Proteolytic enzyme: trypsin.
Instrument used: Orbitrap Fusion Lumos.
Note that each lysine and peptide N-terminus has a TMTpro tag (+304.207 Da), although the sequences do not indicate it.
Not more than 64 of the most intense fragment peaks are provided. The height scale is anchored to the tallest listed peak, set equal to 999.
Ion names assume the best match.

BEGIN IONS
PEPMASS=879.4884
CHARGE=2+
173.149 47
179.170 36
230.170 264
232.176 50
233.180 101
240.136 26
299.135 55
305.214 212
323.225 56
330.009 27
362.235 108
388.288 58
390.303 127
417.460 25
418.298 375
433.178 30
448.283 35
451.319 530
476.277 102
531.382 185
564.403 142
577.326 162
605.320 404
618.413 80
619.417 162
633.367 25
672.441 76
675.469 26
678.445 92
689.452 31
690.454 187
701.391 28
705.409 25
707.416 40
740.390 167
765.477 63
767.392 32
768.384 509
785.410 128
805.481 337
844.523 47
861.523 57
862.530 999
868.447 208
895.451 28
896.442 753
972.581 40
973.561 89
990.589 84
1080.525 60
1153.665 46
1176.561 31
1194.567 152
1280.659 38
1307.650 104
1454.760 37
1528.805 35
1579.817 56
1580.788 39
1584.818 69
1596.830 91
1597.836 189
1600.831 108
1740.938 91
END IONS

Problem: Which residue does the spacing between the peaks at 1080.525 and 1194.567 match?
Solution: The spacing comes out at 114.042. That corresponds to asparagine (N), residue mass 114.043.

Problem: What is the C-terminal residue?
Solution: K, that is, lysine.

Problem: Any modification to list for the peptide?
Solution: No.

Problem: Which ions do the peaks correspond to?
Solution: y5 862.530 | b5 896.442 | y1 451.319 | b4 768.384 | b3 605.320 | intact tag 305.214 | a5 868.447 | a4 740.390 | y7(2+) 577.326 | b8 1194.567 | y2 564.403 | b1 362.235 | b9 1307.650 | b2 476.277 | y3 678.445 | y6-17 973.561 | y6 990.589 | y4 765.477 | b7 1080.525 | internal-PSN 299.135 | y5-18 844.523 | y6-18 972.581 | a2 448.283 | b8-18 1176.561

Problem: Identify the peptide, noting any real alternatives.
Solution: GNEYQPSNIK
Reliability: 0.99

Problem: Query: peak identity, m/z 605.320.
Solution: The ion b3 gives the peak at m/z 605.320; it corresponds to the first 3 residues (GNE), charge 1+.

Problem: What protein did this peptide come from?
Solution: Large ribosomal subunit protein bL34m (Mrpl34, Q99N91), residues 50 to 59.